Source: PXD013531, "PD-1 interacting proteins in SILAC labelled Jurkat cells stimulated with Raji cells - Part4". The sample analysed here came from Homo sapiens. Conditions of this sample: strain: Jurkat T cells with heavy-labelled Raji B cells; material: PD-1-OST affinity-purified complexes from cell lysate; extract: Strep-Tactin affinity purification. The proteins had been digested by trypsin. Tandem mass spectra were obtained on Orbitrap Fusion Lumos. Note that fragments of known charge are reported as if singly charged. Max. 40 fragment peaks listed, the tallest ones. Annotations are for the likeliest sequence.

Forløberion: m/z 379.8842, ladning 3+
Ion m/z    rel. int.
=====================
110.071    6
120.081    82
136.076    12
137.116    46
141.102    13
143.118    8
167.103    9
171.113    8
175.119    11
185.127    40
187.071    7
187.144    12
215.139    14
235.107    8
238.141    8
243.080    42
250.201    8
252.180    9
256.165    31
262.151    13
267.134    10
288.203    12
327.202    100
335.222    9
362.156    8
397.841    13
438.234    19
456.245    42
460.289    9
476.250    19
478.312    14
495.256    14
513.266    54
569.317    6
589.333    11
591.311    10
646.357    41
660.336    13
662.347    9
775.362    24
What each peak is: {"y1+ +R[Label:13C(6)15N(4)]": 185.127, "y2+ +A": 256.165, "y3+ +A": 327.202, "y4+ +E": 456.245, "y5+ +G": 513.266, "y6+ +F": 660.336, "y7+ +D": 775.362, "b2+ +LK[Label:13C(6)15N(2)]": 250.201, "b4+ +ID": 478.312, "y4-H2O+": 438.234, "y5-H2O+": 495.256, "int GE": 187.071, "imm. F": 120.081}
Proposed sequence: LK[Label:13C(6)15N(2)]IDFGEAAR[Label:13C(6)15N(4)]
Probability correct: 99%
Could also be: none in contention
Formula: C38[13C]12H82N8[15N]6O15; Calculated mass: 1136.6309 Da; Precursor mass error: -0.1 ppm; Backbone bonds with an ion: 8 of 9; Protein match: Guanine nucleotide-binding protein G(i) subunit alpha-3 (GNAI3, P08754); Observed mass: 1136.631 Da; Residues the ladder does not order: L1-K2